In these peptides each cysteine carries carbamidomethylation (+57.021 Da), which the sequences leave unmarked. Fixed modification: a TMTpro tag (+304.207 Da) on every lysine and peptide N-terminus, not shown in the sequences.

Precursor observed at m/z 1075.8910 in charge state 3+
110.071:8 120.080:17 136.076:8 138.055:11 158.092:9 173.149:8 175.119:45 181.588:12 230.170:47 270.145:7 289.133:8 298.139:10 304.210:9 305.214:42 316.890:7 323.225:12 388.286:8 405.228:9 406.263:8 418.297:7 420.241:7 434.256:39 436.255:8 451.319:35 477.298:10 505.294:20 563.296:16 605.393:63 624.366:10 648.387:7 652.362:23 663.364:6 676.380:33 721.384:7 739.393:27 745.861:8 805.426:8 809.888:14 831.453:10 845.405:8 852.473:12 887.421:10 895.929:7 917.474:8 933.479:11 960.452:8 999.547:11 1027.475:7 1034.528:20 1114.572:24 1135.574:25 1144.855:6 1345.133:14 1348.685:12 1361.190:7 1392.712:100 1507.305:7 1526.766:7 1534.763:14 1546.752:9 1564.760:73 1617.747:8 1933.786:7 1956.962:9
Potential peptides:
- EAFSLFDKDGDGSITTQELGTVMR 99%
PTMs: only the fixed ones
Matched intensity: 61%
Cleavages seen: 17 of 23
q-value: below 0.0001
Source protein: Calmodulin-like protein 3 (Calml3, Q9D6P8)
Residues: 15-38
Neutral mass: 3224.651 Da
Order not shown by the fragments: K8-D9, G10-D11, G12-I14, G20-T21, V22-M23
Assigned peaks: 120.080: Imm-F, 158.092: y1-NH3, 175.119: y1, 289.133: y2-NH3, 305.214: cleaved tag, 405.228: y3, 406.263: a1, 434.256: b1, 477.298: a2, 505.294: b2, 563.296: y5, 624.366: a3, 652.362: b3, 663.364: internal DKD, 676.380: y6, 721.384: b4-H2O, 739.393: b4, 745.861: y14-NH3 2+, 805.426: y7, 831.453: b9 2+, 852.473: b5, 917.474: b11 2+, 933.479: y8, 999.547: b6, 1034.528: y9, 1114.572: b7, 1135.574: y10, 1361.190: y22 2+, 1392.712: y13, 1546.752: y15-H2O, 1564.760: y15

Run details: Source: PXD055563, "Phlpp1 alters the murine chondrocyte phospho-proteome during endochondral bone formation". The sample derives from Mus musculus. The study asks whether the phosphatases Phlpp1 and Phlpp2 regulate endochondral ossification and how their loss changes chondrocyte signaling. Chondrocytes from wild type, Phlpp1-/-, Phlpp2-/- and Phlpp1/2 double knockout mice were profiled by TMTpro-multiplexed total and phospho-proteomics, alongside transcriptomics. Sample details: material: chondrocytes; extract: total protein (unenriched); fraction: 05. Protein digestion was performed with trypsin. MS/MS acquired on Orbitrap Fusion Lumos.